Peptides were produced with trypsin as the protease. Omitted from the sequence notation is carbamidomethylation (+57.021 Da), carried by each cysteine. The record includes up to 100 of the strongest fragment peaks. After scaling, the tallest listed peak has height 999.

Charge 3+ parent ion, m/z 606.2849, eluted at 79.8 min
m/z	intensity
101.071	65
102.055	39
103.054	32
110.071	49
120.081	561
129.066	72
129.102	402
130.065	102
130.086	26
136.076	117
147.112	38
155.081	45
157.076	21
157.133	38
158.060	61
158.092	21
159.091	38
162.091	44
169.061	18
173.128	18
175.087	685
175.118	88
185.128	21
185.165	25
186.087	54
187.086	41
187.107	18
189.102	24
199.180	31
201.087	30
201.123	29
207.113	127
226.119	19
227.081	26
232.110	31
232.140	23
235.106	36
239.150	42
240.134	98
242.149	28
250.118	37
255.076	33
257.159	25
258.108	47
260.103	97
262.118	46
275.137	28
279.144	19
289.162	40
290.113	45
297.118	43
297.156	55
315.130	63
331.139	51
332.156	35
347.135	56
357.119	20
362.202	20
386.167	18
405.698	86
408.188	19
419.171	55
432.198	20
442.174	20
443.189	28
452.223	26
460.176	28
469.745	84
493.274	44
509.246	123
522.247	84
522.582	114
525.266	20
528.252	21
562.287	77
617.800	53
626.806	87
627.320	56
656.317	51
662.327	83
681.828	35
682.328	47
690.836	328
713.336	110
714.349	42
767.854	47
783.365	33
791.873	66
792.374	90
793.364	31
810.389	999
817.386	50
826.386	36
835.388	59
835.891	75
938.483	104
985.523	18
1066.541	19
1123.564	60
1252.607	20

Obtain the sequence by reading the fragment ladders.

The precursor at m/z 606.2849, charge 3+, has a neutral mass of 1815.833 Da.

y ladder, starting at 19.018 for water plus a proton, read from the C-terminus:
y1 175.118: +156.100 = R
y2 232.140: +57.022 = G
y3 289.162: +57.022 = G
y4 452.223: +163.061 = Y
y5 509.246: +57.023 = G
y6 656.317: +147.071 = F
y7 713.336: +57.019 = G
y8 810.389: +97.053 = P
y9 938.483: +128.094 = K
y10 1066.541: +128.058 = Q
y11 1123.564: +57.023 = G
y12 1252.607: +129.043 = E
From the final y ion to the whole peptide (MH+): 564.23 = residues not identified by this step

Partial sequence: [564.23 Da]EGQKPGFGYGGR.

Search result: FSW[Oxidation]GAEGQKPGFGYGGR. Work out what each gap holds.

The gap of 564.23 is FSW[Oxidation]GA, calculated 564.233.
Its calculated mass is 1815.833 Da, and the precursor gives 1815.833.

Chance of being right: 0.90
Fragment annotation: Imm-Q 101.071; Imm-E 102.055; Imm-F 120.081; int(GA) 129.066; Imm-Y 136.076; int(PG) 155.081; y1-NH3 158.092; Imm-W 159.091; y1 175.118; int(GQ) 186.087; int(AE) 201.087; a2 207.113; int(W[Oxidation]G-CO) 232.110; y2 232.140; b2 235.106; int(QK) 257.159; int(GAE) 258.108; int(W[Oxidation]G) 260.103; int(GFG) 262.118; y3 289.162; int(SW[Oxidation]) 290.113; int(EGQ-H2O) 297.118; int(EGQ) 315.130; int(W[Oxidation]GA) 331.139; int(SW[Oxidation]G) 347.135; int(AEGQ) 386.167; y8²⁺ 405.698; b3-H2O 419.171; y4 452.223; y9²⁺ 469.745; y5 509.246; y10-NH3²⁺ 525.266; y15³⁺ 528.252; y11²⁺ 562.287; y12-H2O²⁺ 617.800; y12²⁺ 626.806; y6 656.317; y13²⁺ 662.327; y14-H2O²⁺ 681.828; y14-NH3²⁺ 682.328; y14²⁺ 690.836; y7 713.336; y15-NH3²⁺ 783.365; y15²⁺ 791.873; y15²⁺ M+1 792.374; b15²⁺ 793.364; y8 810.389; y16-H2O²⁺ 826.386; y16²⁺ 835.388; y16²⁺ M+1 835.891; y9 938.483; y10 1066.541; y11 1123.564; y12 1252.607